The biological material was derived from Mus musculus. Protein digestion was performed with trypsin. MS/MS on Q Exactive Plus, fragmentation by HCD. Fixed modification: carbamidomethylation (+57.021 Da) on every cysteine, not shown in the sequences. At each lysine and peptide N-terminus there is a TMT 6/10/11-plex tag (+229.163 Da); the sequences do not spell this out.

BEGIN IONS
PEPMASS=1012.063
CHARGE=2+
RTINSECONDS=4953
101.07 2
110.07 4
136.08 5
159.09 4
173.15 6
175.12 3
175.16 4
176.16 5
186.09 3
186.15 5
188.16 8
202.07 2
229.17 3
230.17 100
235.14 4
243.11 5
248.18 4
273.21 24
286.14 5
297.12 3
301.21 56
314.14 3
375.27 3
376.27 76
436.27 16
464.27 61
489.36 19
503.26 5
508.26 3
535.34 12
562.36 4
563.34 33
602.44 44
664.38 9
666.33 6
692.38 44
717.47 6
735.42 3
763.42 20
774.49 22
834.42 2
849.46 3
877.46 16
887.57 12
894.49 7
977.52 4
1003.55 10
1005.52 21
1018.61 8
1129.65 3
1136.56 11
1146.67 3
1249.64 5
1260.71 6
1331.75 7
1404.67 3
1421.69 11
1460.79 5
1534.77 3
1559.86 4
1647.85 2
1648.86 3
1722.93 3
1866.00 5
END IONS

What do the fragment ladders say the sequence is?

Precursor (2+) at m/z 1012.063: neutral mass 2022.111 Da.

Beginning at water plus a proton (19.018), read the y ions from the C-terminus:
y1 376.27: +357.25 = K(+229.16)
y2 489.36: +113.09 = L/I
y3 602.44: +113.08 = L/I
y4 717.47: +115.03 = D
y5 774.49: +57.02 = G
y6 887.57: +113.08 = L/I
y7 1018.61: +131.04 = M
y8 1146.67: +128.06 = Q
y9 1260.71: +114.04 = N
y10 1331.75: +71.04 = A
y11 1460.79: +129.04 = E
y12 1559.86: +99.07 = V
y13 1722.93: +163.07 = Y
The last y ion falls 300.19 short of MH+, which corresponds to A with the terminal +229.16

b-ion series, N-terminus onward, starting at 1.007 (a proton):
b1 301.21: +300.20 = A with the terminal +229.16
b2 464.27: +163.06 = Y
b3 563.34: +99.07 = V
b4 692.38: +129.04 = E
b5 763.42: +71.04 = A
b6 877.46: +114.04 = N
b7 1005.52: +128.06 = Q
b8 1136.56: +131.04 = M
b9 1249.64: +113.08 = L/I
b11 1421.69: +172.05 = a gap consistent with D + G
b12 1534.77: +113.08 = L/I
b13 1647.85: +113.08 = L/I
MH+ less water exceeds the last b ion by 357.26, corresponding to K(+229.16)

Sequence matched: AYVEANQMLGDLIK (theoretical mass 2022.123 Da). The mass differences alone cannot distinguish L from I.

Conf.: almost certain
Peak labels:
ion	m/z
imm Q	101.07
imm Y	136.08
internal-AN	186.09
whole tag	230.17
internal-NQ	243.11
a1	273.21
internal-LGD	286.14
b1	301.21
internal-ANQ	314.14
y1	376.27
a2	436.27
b2	464.27
y2	489.36
a3	535.34
b3	563.34
y3	602.44
a4	664.38
b4	692.38
y4	717.47
a5	735.42
b5	763.42
y5	774.49
a6	849.46
b6	877.46
y6	887.57
a7	977.52
p-NH3++	1003.55
b7	1005.52
y7	1018.61
y8-NH3	1129.65
b8	1136.56
y8	1146.67
b9	1249.64
y9	1260.71
y10	1331.75
b11-NH3	1404.67
b11	1421.69
y11	1460.79
b12	1534.77
y12	1559.86
b13	1647.85
b13 13C	1648.86
y13	1722.93